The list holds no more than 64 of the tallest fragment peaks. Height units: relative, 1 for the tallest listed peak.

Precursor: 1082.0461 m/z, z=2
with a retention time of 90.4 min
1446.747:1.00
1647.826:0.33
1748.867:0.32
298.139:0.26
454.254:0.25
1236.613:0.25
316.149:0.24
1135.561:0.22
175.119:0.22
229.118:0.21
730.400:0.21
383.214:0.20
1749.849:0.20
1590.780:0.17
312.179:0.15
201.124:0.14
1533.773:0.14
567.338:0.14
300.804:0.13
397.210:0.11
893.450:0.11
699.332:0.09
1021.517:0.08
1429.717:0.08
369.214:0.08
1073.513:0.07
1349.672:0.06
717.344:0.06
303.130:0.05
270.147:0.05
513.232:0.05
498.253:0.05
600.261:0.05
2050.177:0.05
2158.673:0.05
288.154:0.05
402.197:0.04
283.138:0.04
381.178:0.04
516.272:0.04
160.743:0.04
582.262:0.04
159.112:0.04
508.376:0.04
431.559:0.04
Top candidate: VESVTGGSPLTNQYYLAAHR (confidence 0.99)
Modifications: none
Theoretical neutral mass: 2162.0756 Da
Mass error: +0.9 ppm
Share of listed intensity explained: 85%
Cleavages seen: 18 of 19
Matched peaks: y1 (175.119); a2 (201.124); b2 (229.118); a3 (288.154); b3-H2O (298.139); internal TGGS (303.130); y2 (312.179); b3 (316.149); y3 (383.214); b4-H2O (397.210); y4 (454.254); b5-H2O (498.253); b5 (516.272); y5 (567.338); b8-H2O (699.332); b8 (717.344); y6 (730.400); y7 (893.450); y8 (1021.517); p-NH3^2 (1073.513); y9 (1135.561); y10 (1236.613); y11 (1349.672); y12-NH3 (1429.717); y12 (1446.747); y13 (1533.773); y14 (1590.780); y15 (1647.826); y16 (1748.867)

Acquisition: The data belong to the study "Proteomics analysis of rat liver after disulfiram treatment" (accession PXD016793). The sample is from Rattus norvegicus. The sample: strain: Sprague-Dawley; material: liver; treatment: none (standard diet alone); dose: 0 mg/kg body weight; medium: standard diet; time: 12 weeks. The enzyme used for digestion was trypsin. Spectra were acquired by HCD fragmentation; the instrument was Q Exactive.